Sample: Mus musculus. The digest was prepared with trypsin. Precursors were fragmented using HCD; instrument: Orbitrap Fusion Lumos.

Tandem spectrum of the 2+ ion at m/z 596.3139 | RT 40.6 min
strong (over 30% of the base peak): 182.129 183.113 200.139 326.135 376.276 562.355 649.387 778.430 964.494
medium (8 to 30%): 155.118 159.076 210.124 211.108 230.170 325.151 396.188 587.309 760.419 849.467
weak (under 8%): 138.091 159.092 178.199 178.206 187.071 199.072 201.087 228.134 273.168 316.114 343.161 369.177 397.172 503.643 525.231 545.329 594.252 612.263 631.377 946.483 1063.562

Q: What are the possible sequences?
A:
#1 QVDAESWK[TMT6plex], 99%

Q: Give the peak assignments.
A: internal DA-CO = 159.076, imm. W = 159.092, internal DA = 187.071, a2 = 200.139, internal AE = 201.087, b2-H2O = 210.124, b2-NH3 = 211.108, b2 = 228.134, whole tag = 230.170, internal DAE = 316.114, b3-H2O = 325.151, b3-NH3 = 326.135, b3 = 343.161, y1 = 376.276, b4-H2O = 396.188, b4-NH3 = 397.172, b5-H2O = 525.231, y2-NH3 = 545.329, y2 = 562.355, precursor-H2O++ = 587.309, b6-H2O = 612.263, y3-H2O = 631.377, y3 = 649.387, y4-H2O = 760.419, y4 = 778.430, y5 = 849.467, y6-H2O = 946.483, y6 = 964.494, y7 = 1063.562

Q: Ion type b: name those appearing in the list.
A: b2 and b3.

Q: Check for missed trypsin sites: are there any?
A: Count: 0.

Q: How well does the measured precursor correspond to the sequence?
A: The calculated m/z comes out at 596.3140, for an error of -0.2 ppm.

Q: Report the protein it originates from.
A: Threonine--tRNA ligase 1, cytoplasmic (Tars1, Q9D0R2), residues 91 to 98.